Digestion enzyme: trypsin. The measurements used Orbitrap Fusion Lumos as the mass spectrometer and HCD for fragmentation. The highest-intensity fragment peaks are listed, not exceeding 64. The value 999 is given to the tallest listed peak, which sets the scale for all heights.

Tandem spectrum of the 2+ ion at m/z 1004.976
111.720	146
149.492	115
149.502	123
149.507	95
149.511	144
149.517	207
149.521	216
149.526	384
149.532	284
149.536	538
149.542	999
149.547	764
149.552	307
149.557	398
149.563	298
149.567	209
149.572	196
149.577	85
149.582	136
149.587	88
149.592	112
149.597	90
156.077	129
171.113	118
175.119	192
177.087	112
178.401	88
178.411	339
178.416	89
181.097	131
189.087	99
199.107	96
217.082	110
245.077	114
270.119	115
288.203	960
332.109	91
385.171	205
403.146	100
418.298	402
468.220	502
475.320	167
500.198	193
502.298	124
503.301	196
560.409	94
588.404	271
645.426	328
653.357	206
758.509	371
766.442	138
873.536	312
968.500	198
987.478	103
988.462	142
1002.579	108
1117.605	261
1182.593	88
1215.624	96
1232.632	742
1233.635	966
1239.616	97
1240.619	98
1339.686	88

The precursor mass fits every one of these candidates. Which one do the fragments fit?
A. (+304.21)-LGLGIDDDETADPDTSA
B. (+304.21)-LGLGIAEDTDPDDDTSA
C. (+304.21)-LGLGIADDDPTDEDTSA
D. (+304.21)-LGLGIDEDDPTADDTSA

The peptide is (+304.21)-LGLGIDEDDPTADDTSA (D).

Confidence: 99%
Peak annotations: 177.09 -> y2; 332.11 -> int DDT; 385.17 -> int DPTA; 403.15 -> int TADD; 418.30 -> b1; 475.32 -> b2; 500.20 -> int PTADD; 560.41 -> a3; 588.40 -> b3; 645.43 -> b4; 758.51 -> b5; 873.54 -> b6; 1002.58 -> b7; 1117.61 -> b8; 1232.63 -> b9; 1233.64 -> b9 isotope